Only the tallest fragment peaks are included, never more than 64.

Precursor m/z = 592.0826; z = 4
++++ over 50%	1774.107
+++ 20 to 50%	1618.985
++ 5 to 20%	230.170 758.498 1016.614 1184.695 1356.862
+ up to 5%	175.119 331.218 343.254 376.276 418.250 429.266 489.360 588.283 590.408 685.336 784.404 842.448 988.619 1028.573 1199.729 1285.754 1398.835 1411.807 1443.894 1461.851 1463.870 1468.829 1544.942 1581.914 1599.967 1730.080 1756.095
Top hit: [+229.1629]-ENDPVLGPDGK[+229.1629]THGNK[+229.1629], fairly confident
Elemental formula: C94[13C]12H172N25[15N]3O32 | Monoisotopic mass: 2364.3006 Da | Error: +0.3 ppm | Explained intensity: 12% | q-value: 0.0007 | Measured neutral mass: 2364.301 Da
Matched peaks:
cleaved tag: 230.170
a1: 331.218
y1: 376.276
b3: 588.283
b4: 685.336
b5: 784.404
y7: 1199.729
y9: 1411.807
y10: 1468.829
y11: 1581.914

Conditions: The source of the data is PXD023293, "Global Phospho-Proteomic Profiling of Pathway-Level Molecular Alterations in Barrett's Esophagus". organism=Homo sapiens. Experimental condition: material: esophageal biopsy; multiplexed: Barrett's esophagus, paired adjacent normal and non-Barrett's control biopsies. Enzyme used for proteolysis: trypsin. Instrument = Q Exactive HF-X. The software merged each recognised isotope cluster into one peak at charge 1.